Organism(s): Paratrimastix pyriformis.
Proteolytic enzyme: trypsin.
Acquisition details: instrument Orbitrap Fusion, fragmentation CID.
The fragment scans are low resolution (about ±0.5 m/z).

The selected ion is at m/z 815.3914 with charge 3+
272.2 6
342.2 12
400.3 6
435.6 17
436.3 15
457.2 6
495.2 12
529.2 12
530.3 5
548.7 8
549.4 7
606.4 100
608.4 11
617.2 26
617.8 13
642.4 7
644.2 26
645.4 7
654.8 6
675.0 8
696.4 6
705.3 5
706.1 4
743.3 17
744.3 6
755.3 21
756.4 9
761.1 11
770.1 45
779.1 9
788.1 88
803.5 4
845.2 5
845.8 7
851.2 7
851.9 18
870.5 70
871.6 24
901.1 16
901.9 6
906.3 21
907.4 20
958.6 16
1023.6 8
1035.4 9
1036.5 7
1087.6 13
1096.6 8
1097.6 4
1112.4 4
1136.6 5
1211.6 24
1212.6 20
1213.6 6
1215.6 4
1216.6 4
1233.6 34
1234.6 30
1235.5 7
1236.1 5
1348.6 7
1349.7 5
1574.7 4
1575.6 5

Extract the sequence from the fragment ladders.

The 3+ precursor at m/z 815.3914 corresponds to a neutral mass of 2443.152 Da.

Reading the y ions from the C-terminus, with water plus a proton (19.018) as the start:
y2 272.2: +253.2 = a gap consistent with P + R
y3 400.3: +128.1 = Q
y4 529.2: +128.9 = E
y5 644.2: +115.0 = D
y6 743.3: +99.1 = V
y7 906.3: +163.0 = Y
y8 1035.4: +129.1 = E
y9 1136.6: +101.2 = T
y10 1233.6: +97.0 = P
y11 1348.6: +115.0 = D
y13 1574.7: +226.1 = a gap consistent with E + P, or L/I + L/I
Subtract the last y ion from the whole peptide (MH+): 869.5 = an unread stretch

b ions, from the N-terminus, starting at a proton (1.007):
b2 495.2: +494.2 = a gap consistent with H + Q, after taking off the terminal +229.16
b3 642.4: +147.2 = F
b4 755.3: +112.9 = L/I
b5 870.5: +115.2 = D
b7 1096.6: +226.1 = a gap consistent with E + P, or L/I + L/I
b8 1211.6: +115.0 = D

Combined: [494.2 Da]FLD[226.1 Da]DPTEYVDEQ[253.2 Da]. These steps give only the mass of each gap. L stands for leucine or isoleucine, which have the same mass.

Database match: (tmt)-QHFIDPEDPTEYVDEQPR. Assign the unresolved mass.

(tmt)-QH accounts for the 494.2 gap (calc. 494.280).
PE accounts for the 226.1 gap (calc. 226.095).
PR accounts for the 253.2 gap (calc. 253.154).
Total: 2443.149 Da calculated, 2443.152 Da from the precursor.

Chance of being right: 0.99
Annotation:
272.2	y2
400.3	y3
435.6	b5^2+
495.2	b2
529.2	y4
530.3	y4 isotope
548.7	b7^2+
606.4	b8^2+
608.4	y10-18^2+
617.2	y10^2+
642.4	b3
644.2	y5
645.4	y5 isotope
654.8	b9^2+
675.0	y11^2+
705.3	b10^2+
743.3	y6
744.3	y6 isotope
755.3	b4
756.4	b4 isotope
761.1	b11-18^2+
770.1	b11^2+
779.1	y13-18^2+
788.1	y13^2+
851.9	b12^2+
870.5	b5
871.6	b5 isotope
901.1	b13^2+
906.3	y7
958.6	b14^2+
1035.4	y8
1036.5	y8 isotope
1096.6	b7
1097.6	b7 isotope
1136.6	y9
1211.6	b8
1212.6	b8 isotope
1233.6	y10
1234.6	y10 isotope
1348.6	y11
1349.7	y11 isotope
1574.7	y13
1575.6	y13 isotope